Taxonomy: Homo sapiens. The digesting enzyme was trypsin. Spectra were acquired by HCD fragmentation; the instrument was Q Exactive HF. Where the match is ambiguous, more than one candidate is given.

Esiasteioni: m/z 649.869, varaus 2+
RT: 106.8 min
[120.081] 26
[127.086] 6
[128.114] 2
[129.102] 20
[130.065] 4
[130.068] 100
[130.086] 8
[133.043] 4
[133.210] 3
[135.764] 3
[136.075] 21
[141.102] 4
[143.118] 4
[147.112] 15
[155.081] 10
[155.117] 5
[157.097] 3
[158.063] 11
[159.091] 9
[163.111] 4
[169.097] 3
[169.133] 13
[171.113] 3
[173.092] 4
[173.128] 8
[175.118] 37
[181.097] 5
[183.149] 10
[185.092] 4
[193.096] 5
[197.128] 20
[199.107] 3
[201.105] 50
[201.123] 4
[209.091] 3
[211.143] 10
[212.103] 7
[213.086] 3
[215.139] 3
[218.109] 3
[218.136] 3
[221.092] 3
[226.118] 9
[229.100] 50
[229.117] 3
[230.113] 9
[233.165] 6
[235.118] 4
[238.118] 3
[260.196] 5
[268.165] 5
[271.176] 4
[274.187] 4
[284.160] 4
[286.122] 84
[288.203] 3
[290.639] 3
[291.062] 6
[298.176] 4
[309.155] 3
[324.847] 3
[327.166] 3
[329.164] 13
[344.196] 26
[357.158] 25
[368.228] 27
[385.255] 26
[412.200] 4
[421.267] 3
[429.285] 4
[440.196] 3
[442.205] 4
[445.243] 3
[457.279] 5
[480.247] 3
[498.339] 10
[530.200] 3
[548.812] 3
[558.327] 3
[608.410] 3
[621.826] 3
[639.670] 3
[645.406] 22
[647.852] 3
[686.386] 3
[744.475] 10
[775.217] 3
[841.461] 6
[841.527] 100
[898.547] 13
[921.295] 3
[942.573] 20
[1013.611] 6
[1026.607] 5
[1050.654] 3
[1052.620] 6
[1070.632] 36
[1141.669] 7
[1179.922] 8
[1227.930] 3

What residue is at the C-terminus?
R, arginine.

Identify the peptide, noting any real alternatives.
- (+26)-MAGATPVFIPLR, high

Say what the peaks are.
y7 = 841.527 | a1 = 130.068 | b3 = 286.122 | a2 = 201.105 | b2 = 229.100 | y1 = 175.118 | y10 = 1070.632 | y3-NH3 = 368.228 | int(PVF) = 344.196 | imm. F = 120.081 | y3 = 385.255 | b4 = 357.158 | y5 = 645.406 | int(PV) = 197.128 | y8 = 942.573 | a4 = 329.164 | int(PV-CO) = 169.133 | b1 = 158.063 | int(IP-CO) = 183.149 | int(IP) = 211.143 | y6 = 744.475 | int(AT-H2O) = 155.081 | y4 = 498.339 | int(GAT) = 230.113 | y11 = 1141.669 | int(GAT-H2O) = 212.103 | y9 = 1013.611 | y10-H2O = 1052.620 | int(PVFI) = 457.279 | int(TP-H2O) = 181.097 | int(TPV) = 298.176 | y2-NH3 = 271.176 | int(AT) = 173.092 | int(TPVF) = 445.243 | int(GATP) = 327.166 | b5-H2O = 440.196 | y2 = 288.203 | int(TP) = 199.107 | int(TP-CO) = 171.113 | y7^2 = 421.267